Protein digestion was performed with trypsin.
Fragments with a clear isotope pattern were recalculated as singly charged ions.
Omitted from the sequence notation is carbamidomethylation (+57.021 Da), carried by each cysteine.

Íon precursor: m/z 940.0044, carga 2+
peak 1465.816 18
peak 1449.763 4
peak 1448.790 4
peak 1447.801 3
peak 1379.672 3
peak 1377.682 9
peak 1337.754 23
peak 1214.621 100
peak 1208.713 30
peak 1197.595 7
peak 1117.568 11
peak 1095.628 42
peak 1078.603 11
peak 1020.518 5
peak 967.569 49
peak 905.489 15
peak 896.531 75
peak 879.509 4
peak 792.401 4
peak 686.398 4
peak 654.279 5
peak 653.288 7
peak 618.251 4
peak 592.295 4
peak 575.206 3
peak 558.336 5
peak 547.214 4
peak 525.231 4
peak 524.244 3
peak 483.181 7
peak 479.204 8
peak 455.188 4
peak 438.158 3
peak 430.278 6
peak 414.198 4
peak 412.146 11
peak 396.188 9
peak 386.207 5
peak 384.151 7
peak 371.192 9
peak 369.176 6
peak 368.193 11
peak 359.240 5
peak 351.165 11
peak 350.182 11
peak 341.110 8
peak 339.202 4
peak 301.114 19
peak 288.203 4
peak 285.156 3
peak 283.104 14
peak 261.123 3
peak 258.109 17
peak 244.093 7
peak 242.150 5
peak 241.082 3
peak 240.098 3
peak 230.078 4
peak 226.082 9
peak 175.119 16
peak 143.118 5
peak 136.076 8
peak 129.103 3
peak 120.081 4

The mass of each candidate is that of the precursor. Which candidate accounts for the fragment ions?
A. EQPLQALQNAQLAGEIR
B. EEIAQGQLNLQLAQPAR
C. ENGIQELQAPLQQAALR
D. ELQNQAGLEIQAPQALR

It's C: ENGIQELQAPLQQAALR.

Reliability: 0.99
Labelled peaks: 175.12 is y1; 226.08 is b2-18; 240.10 is internal QE-18; 242.15 is internal IQ; 244.09 is b2; 258.11 is internal QE; 283.10 is b3-18; 285.16 is internal NGI; 288.20 is y2; 301.11 is b3; 339.20 is internal PLQ; 359.24 is y3; 371.19 is internal IQE; 386.21 is a4; 396.19 is b4-18; 414.20 is b4; 430.28 is y4; 524.24 is b5-18; 525.23 is b5-17; 558.34 is y5; 653.29 is b6-18; 654.28 is b6-17; 686.40 is y6; 879.51 is y8-17; 896.53 is y8; 967.57 is y9; 1078.60 is y10-17; 1095.63 is y10; 1208.71 is y11; 1337.75 is y12; 1447.80 is y13-18; 1448.79 is y13-17; 1465.82 is y13